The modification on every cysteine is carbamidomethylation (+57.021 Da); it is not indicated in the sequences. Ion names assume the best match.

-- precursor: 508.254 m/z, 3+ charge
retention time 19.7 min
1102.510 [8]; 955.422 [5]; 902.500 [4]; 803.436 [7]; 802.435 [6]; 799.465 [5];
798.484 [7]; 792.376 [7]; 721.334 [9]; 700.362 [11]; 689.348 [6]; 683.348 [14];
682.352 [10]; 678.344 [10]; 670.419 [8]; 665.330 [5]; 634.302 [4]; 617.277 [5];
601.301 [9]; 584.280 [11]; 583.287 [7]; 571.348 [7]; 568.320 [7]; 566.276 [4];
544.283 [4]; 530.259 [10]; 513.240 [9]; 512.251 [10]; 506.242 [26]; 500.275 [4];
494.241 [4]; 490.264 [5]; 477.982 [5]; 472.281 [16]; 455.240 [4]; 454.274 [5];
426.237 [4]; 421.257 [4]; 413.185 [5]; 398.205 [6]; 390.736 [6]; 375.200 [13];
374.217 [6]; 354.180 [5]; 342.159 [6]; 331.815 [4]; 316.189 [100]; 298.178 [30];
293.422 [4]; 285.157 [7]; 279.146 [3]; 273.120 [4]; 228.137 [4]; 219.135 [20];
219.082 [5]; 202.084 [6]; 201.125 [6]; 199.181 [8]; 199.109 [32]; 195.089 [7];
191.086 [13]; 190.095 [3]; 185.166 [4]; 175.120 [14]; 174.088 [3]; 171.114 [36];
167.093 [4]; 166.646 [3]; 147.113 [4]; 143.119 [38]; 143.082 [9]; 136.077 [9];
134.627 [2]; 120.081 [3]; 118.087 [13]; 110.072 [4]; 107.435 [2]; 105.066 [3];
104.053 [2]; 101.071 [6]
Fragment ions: 175.120 = y1; 375.200 = y3; 506.242 = y4; 634.302 = y5; 721.334 = y6; 792.376 = y7; 955.422 = y8; 1102.510 = y9; 421.257 = b4; 568.320 = b5; 802.435 = b7; 617.277 = y5-NH3; 566.276 = b10-NH3²⁺; 601.301 = b11-H2O²⁺; 199.181 = a2; 101.071 = imm Q; 104.053 = imm M; 110.072 = imm H; 120.081 = imm F; 136.077 = imm Y
ID: IIGHFYASQMAQ[Deamidated]R, 98%
Monoisotopic mass: 1521.7398 Da
Explained intensity: 21%
Backbone bonds with an ion: 8 of 12
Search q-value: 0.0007
Protein: Insulin-like growth factor 2 mRNA-binding protein 1 (IGF2BP1, Q9NZI8)
Position in protein: 539-551
Taxon: Homo sapiens

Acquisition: The sample comes from Homo sapiens. Sample conditions: strain: HepG2; material: cell lysate; extract: biotinylated RNA probe streptavidin pull-down; fraction: gel band 04. Enzyme used for proteolysis: trypsin. Note that the instrument was Orbitrap Fusion Lumos.